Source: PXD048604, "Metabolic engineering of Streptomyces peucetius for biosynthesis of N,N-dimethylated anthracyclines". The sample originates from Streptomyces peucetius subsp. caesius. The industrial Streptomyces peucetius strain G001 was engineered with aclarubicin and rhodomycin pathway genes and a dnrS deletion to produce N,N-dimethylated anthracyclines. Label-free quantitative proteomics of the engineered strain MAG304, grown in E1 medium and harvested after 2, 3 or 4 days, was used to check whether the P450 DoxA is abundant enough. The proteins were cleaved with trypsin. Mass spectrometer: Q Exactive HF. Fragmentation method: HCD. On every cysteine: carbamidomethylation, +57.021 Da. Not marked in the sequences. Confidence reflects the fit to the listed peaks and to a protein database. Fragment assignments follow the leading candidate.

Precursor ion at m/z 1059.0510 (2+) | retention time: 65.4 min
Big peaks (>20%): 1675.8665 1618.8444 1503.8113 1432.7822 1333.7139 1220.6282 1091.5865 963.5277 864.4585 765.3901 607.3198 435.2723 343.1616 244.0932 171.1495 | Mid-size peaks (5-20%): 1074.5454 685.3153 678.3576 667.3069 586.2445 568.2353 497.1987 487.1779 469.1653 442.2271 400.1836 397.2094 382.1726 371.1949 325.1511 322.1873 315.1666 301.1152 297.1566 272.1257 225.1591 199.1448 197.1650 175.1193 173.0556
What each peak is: 175.1193 [y1], 322.1873 [y2], 435.2723 [y3], 607.3198 [y5], 678.3576 [y6], 765.3901 [y7], 864.4585 [y8], 963.5277 [y9], 1091.5865 [y10], 1220.6282 [y11], 1333.7139 [y12], 1432.7822 [y13], 1503.8113 [y14], 1618.8444 [y15], 1675.8665 [y16], 199.1448 [b2], 371.1949 [b4], 442.2271 [b5], 685.3153 [b8], 667.3069 [b8-H2O], 171.1495 [a2], 173.0556 [int DG], 244.0932 [int DGA], 272.1257 [int VDG], 301.1152 [int DGAG], 315.1666 [int VSAG], 343.1616 [int VDGA]
Call: VVDGAGN[Deamidated]AVLEQVVSAGDIFR
P(correct): 0.99
Competing matches: none found
Modified residues: deamidation on N7; Chemical formula: C92H149N25O32; Calculated monoisotopic mass: 2116.0800 Da; Precursor error: +3.5 ppm; Share of listed intensity explained: 86%; Backbone bonds with an ion: 17 of 20; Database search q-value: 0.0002; Order taken from the database: D3-G4, G17-D18